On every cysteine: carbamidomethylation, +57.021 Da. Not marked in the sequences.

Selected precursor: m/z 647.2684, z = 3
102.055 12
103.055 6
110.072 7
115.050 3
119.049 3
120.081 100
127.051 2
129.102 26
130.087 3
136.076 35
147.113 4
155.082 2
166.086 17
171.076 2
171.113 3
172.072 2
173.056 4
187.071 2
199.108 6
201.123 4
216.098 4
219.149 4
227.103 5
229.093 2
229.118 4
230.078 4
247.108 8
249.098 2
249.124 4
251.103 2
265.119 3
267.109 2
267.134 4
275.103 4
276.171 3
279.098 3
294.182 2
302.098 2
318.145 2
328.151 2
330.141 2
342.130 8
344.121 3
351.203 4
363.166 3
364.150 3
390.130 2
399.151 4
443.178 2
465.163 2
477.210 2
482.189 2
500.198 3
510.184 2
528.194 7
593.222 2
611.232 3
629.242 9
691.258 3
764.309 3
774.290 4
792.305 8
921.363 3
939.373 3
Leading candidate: TPEDGEYFVEYDGGNTF 99%
Molecular formula: C87H114N18O33; Precursor neutral mass: 1938.783 Da; Order not shown by the fragments: T1-P2, V9-N15
Fragment assignments: {"immonium F": 120.08, "immonium Y": 136.08, "y1": 166.09, "immonium E": 102.06, "b6": 629.24, "internal PED": 342.13, "b7": 792.31, "internal PEDGE": 528.19, "b2": 199.11, "internal PE": 227.10, "y2": 267.13, "internal NT": 216.10, "internal VE-CO": 201.12, "y2-H2O": 249.12, "internal VE": 229.12, "internal DGG": 230.08, "internal DG": 173.06, "internal PEDG": 399.15, "b7-H2O": 774.29, "internal PEDGEY": 691.26, "internal YD": 279.10, "b5": 500.20, "b8": 939.37, "a7": 764.31, "internal DGGN": 344.12, "internal GG": 115.05, "y3-NH3": 364.15, "b6-H2O": 611.23, "a2": 171.11, "y3-H2O": 363.17, "b8-H2O": 921.36, "internal GN": 172.07, "internal GGN": 229.09, "internal EDG": 302.10, "b4": 443.18, "b3": 328.15, "y6-NH3": 593.22, "internal GE": 187.07, "internal GGNT": 330.14, "y5-H2O": 477.21, "internal YD-CO": 251.10, "b5-H2O": 482.19, "internal DGEY": 465.16}

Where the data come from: The material is from Rattus norvegicus. Scent marks, urine or clitoral gland extracts diluted in 25 mM ammonium bicarbonate, in-solution trypsin digestion; nanoLC C18 (50 cm) 3-40% acetonitrile gradient, Q Exactive or Q Exactive HF, DDA top-10 HCD, label-free quantification. Conditions of this sample: method: nanoLC-MS/MS, data-dependent acquisition, label-free. Protein digestion was performed with trypsin.